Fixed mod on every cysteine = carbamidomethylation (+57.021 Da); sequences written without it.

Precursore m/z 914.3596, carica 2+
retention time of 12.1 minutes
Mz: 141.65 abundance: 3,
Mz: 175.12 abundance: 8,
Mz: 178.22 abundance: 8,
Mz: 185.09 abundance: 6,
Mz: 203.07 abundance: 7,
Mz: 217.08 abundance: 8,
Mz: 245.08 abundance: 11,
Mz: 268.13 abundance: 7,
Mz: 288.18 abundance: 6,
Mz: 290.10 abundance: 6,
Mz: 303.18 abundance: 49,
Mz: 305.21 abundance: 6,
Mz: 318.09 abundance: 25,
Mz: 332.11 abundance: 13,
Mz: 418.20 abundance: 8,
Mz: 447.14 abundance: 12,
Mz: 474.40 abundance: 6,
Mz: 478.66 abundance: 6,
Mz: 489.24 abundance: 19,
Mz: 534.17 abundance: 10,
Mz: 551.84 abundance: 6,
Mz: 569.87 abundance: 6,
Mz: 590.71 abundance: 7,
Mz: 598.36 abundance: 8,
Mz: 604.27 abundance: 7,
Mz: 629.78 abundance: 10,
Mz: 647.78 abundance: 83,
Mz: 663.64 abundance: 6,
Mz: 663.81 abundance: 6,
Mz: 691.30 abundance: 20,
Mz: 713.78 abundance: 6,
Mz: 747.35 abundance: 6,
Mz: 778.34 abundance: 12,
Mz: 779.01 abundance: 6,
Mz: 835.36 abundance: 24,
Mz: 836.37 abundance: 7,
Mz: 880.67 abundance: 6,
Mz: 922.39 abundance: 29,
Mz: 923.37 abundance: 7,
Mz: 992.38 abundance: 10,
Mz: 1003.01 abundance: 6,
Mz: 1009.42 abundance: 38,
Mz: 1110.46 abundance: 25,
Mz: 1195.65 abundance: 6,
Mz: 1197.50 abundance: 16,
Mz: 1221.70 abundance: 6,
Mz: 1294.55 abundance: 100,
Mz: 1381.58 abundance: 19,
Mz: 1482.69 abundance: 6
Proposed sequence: SDDESPSTSSGSSDADQR
Confidence in the match: 99%
Modifications: none; Monoisotopic mass: 1826.7038 Da; Precursor mass error: +0.4 ppm; Explained intensity: 78%; Bonds covered: 16 of 17; Precursor neutral mass: 1826.705 Da; Residues whose order the peaks leave open: S1-D2
Fragment matches:
| m/z | ion |
|---|---|
| 175.12 | y1 |
| 303.18 | y2 |
| 418.20 | y3 |
| 489.24 | y4 |
| 604.27 | y5 |
| 691.30 | y6 |
| 778.34 | y7 |
| 835.36 | y8 |
| 922.39 | y9 |
| 1009.42 | y10 |
| 1110.46 | y11 |
| 1197.50 | y12 |
| 1294.55 | y13 |
| 647.78 | y13²⁺ |
| 1381.58 | y14 |
| 203.07 | b2 |
| 318.09 | b3 |
| 447.14 | b4 |
| 534.17 | b5 |
| 992.38 | y10-NH3 |
| 290.10 | a3 |
| 185.09 | internal SP |
| 217.08 | internal ES |
| 245.08 | internal DE |
| 332.11 | internal DES |

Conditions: Sample details: run type: standard. The experiment used HCD for fragmentation. These are synthetic peptides, not a digest.